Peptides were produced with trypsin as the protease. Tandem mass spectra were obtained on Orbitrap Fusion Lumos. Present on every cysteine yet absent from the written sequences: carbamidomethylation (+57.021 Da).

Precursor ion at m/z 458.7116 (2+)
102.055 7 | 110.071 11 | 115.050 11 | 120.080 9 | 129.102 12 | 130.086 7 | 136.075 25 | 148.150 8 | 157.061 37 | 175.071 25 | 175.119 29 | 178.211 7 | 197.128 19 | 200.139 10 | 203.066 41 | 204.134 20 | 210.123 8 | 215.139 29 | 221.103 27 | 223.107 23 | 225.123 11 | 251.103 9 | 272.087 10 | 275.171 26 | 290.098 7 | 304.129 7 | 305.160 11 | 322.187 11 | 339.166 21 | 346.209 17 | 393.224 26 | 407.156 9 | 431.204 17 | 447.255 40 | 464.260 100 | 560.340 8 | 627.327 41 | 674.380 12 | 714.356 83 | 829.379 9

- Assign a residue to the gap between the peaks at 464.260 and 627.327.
  The gap comes to 163.067. The residue that fits is tyrosine (Y), residue mass 163.063.

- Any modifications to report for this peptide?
  No modifications to list.

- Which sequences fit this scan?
  SDSYAAFR, 0.99

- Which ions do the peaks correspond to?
  120.080 [imm(F)]; 136.075 [imm(Y)]; 175.071 [a2]; 175.119 [y1]; 203.066 [b2]; 223.107 [int SY-CO]; 251.103 [int SY]; 272.087 [b3-H2O]; 290.098 [b3]; 305.160 [y2-NH3]; 322.187 [y2]; 393.224 [y3]; 464.260 [y4]; 627.327 [y5]; 714.356 [y6]; 829.379 [y7]